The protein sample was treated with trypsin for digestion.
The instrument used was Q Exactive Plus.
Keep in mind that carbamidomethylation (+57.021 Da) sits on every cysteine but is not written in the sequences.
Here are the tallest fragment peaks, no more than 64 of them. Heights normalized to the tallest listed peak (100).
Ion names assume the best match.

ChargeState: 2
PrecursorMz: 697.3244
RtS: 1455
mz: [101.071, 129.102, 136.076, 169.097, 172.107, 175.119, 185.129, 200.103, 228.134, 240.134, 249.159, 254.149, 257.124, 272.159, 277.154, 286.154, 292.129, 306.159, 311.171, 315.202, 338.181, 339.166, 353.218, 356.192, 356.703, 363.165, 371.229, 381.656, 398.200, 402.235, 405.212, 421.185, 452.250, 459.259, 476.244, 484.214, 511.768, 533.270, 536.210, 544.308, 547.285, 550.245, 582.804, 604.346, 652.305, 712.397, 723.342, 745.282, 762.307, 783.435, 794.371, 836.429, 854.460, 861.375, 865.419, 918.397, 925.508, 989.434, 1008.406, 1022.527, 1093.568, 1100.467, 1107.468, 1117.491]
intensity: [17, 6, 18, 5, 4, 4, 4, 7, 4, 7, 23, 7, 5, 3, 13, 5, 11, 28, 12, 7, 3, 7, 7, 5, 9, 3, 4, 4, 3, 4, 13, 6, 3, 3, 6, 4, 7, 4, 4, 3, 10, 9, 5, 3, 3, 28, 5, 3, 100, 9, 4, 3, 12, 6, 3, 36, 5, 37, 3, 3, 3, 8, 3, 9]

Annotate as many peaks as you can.
175.12 → y1 +R
306.16 → y2 +M
421.19 → y3 +D
536.21 → y4 +D
762.31 → y6 +PE
381.66 → y6^2
861.38 → y7 +V
918.40 → y8 +G
989.43 → y9 +A
1117.49 → y10 +Q
277.15 → b2 +LY
405.21 → b3 +Q
476.24 → b4 +A
533.27 → b5 +G
745.28 → y6-NH3
1100.47 → y10-NH3
550.25 → y10-H2O^2
249.16 → a2
172.11 → int(QA-CO)
200.10 → int(QA)
228.13 → int(AGV)
254.15 → int(GVP)
257.12 → int(QAG)
292.13 → int(YQ)
356.19 → int(QAGV)
363.17 → int(YQA)
101.07 → imm(Q)
136.08 → imm(Y)

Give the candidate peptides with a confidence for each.
LYQAGVPEDDMR (prob. 0.99)
Apparently also in the isolation window: LASVPSGGGGAPAAAAAAPAAASPAK/3 at m/z 697.04, with b2 185.13, b3 272.16, y3 315.20, b4 371.23, y4 402.24, y6 544.31, y8 712.40, y9 783.44, y11 925.51, b13 1022.53, b14 1093.57